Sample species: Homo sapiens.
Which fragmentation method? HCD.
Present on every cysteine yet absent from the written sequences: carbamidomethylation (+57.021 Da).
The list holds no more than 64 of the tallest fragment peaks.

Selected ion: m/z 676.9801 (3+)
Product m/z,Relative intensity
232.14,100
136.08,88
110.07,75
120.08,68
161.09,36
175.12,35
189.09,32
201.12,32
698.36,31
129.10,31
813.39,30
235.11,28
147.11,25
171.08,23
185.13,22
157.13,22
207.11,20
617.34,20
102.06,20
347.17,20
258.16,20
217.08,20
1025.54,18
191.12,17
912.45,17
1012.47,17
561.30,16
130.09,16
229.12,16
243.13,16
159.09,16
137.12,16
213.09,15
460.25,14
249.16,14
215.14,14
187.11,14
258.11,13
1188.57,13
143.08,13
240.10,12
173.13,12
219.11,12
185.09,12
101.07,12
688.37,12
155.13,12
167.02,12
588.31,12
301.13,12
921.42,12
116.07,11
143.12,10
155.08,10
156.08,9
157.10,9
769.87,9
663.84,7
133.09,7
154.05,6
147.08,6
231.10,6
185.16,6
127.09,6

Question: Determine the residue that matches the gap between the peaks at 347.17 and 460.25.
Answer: Delta = 113.08; match: leucine or isoleucine (L/I) (residue mass 113.08).

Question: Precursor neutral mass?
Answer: Neutral mass: 2027.918 Da; formula: (m/z − 1.00728) × 3.

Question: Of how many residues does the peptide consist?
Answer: It contains 18 residues.

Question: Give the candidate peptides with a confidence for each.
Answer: {"TSSESPDHYLVDHTLDGR": "99%"}

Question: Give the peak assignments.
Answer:
  102.06 immonium E
  110.07 immonium H
  136.08 immonium Y
  157.10 internal SP-CO
  161.09 a2
  171.08 b2-H2O
  175.12 y1
  185.09 internal SP
  189.09 b2
  201.12 internal LD-CO
  213.09 internal PD
  215.14 internal TL
  217.08 internal SE
  229.12 internal LD
  232.14 y2
  258.11 b3-H2O
  301.13 internal HY
  347.17 y3
  460.25 y4
  561.30 y5
  698.36 y6
  813.39 y7
  912.45 y8
  1025.54 y9